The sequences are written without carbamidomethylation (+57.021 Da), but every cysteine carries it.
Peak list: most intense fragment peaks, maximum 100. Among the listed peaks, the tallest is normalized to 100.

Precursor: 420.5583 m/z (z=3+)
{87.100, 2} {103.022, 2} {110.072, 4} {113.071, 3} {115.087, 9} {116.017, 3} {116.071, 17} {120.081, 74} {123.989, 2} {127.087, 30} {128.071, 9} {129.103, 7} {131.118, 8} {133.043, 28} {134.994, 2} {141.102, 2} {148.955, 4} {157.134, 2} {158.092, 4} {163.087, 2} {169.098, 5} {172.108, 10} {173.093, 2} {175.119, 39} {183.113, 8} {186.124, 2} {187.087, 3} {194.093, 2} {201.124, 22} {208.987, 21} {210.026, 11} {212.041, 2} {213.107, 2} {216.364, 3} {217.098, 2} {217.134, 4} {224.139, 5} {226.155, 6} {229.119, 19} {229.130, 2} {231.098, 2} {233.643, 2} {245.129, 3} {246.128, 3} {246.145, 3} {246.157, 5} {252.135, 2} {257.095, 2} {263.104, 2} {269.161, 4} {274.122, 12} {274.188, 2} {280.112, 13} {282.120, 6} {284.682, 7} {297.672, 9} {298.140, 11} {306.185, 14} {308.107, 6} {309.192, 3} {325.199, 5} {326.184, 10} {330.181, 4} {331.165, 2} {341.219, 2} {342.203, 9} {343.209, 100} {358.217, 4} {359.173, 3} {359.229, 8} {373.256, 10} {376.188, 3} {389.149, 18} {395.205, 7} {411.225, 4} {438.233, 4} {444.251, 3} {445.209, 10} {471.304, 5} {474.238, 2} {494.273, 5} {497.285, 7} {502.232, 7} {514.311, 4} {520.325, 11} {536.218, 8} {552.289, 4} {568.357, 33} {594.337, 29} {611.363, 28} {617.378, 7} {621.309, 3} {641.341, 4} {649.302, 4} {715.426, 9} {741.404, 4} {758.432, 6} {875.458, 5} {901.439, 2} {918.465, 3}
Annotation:
  120.081 imm. F
  133.043 imm. C(cam)
  141.102 PA-CO internal
  158.092 y(1)-NH3
  169.098 PA internal
  172.108 y(3)(2+)
  175.119 y(1)
  201.124 a(2)
  217.134 FP-CO internal
  229.119 b(2)
  229.130 y(2)-NH3
  245.129 FP internal
  246.128 LC-CO internal
  246.157 y(2)
  269.161 PK(carb) internal
  274.122 LC internal
  280.112 CF-CO internal
  297.672 y(5)-NH3(2+)
  306.185 y(5)(2+)
  308.107 CF internal
  325.199 y(3)-H2O
  326.184 y(3)-NH3
  342.203 b(3)
  343.209 y(3)
  389.149 DLC internal
  474.238 a(4)
  497.285 y(4)-NH3
  502.232 b(4)
  514.311 y(4)
  536.218 DLCF internal
  594.337 y(5)-NH3
  611.363 y(5)
  621.309 a(5)
  649.302 b(5)
  741.404 y(6)-NH3
  758.432 y(6)
  901.439 y(7)-NH3
  918.465 y(7)
ID: IDLCFPK(carb)PAR (confidence 90%)
Modifications: carbamylation on K7
Formula: C56H90N16O15S
Monoisotopic mass: 1258.6492 Da
Precursor error: +3.0 ppm
Share of listed intensity explained: 59%
From protein: Uncharacterized protein (NITINOP_1582, A0A0S4KTC6)
Protein positions: 363-372
Organism: Candidatus Nitrospira
Order taken from the database: I1-D2

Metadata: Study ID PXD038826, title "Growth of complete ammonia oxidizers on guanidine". Organism: Candidatus Nitrospira inopinata. The protein sample was treated with trypsin for digestion. Data were collected with HCD fragmentation on Q Exactive HF.